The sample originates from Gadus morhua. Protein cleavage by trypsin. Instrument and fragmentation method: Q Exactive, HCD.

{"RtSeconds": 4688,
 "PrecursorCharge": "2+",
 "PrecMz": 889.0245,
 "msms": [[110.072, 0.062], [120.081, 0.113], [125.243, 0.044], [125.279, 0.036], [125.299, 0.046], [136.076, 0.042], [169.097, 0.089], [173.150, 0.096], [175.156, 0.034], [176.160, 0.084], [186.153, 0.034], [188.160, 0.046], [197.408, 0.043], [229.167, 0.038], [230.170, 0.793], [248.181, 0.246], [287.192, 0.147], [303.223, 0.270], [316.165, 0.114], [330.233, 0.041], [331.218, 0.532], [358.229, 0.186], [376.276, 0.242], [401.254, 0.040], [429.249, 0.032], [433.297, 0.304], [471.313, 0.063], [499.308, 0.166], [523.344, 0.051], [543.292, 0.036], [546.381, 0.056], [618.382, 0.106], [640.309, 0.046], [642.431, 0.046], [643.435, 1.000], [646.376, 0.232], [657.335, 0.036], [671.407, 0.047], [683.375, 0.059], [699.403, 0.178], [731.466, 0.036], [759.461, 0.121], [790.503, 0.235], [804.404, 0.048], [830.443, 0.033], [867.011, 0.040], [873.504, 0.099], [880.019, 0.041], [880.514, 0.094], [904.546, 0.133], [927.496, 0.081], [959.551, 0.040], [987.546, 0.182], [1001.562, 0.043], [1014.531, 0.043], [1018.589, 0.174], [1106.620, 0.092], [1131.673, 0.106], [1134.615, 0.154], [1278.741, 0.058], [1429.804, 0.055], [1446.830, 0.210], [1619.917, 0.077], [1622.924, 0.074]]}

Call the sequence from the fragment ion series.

The neutral mass is 1776.034 Da for the 2+ precursor at m/z 889.0245.

Beginning at water plus a proton (19.018), read the y ions from the C-terminus:
y1 376.276: +357.258 = K(+229.16)
y2 433.297: +57.021 = G
y3 546.381: +113.084 = L/I
y4 643.435: +97.054 = P
y5 790.503: +147.068 = F
y6 904.546: +114.043 = N
y7 1018.589: +114.043 = N
y8 1131.673: +113.084 = L/I
y9 1278.741: +147.068 = F
y11 1446.830: +168.089 = perhaps A + P (order unknown)
Mass difference, last y ion to MH+: 330.21 = T with the terminal +229.16

b ions read from the N-terminal end; the starting point is a proton (1.007):
b1 331.218: +330.211 = T with the terminal +229.16
b3 499.308: +168.090 = perhaps A + P (order unknown)
b4 646.376: +147.068 = F
b5 759.461: +113.085 = L/I
b6 873.504: +114.043 = N
b7 987.546: +114.042 = N
b8 1134.615: +147.069 = F

Result: (+229.16)-T[168.090]FLNNFPLGK(+229.16), incomplete where a mass is shown. Leu and Ile weigh the same, so both are written L.

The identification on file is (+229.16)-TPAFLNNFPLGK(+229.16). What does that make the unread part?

PA weighs 168.090, for the gap of 168.090.
The whole peptide comes to 1776.034 Da, against 1776.034 measured.

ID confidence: 99%
Fragment matches: immonium F 120.08, PA internal 169.10, intact tag 230.17, a1 303.22, PAF internal 316.17, b1 331.22, y1 376.28, PAFL internal 429.25, y2 433.30, a3 471.31, b3 499.31, PAFLN internal 543.29, y3 546.38, a4 618.38, y4 643.44, b4 646.38, PAFLNN internal 657.34, a5 731.47, b5 759.46, y5 790.50, b6 873.50, parent-H2O++ 880.02, parent-NH3++ 880.51, y6 904.55, a7 959.55, b7 987.55, y7-NH3 1001.56, y7 1018.59, a8 1106.62, y8 1131.67, b8 1134.62, y9 1278.74, y11-NH3 1429.80, y11 1446.83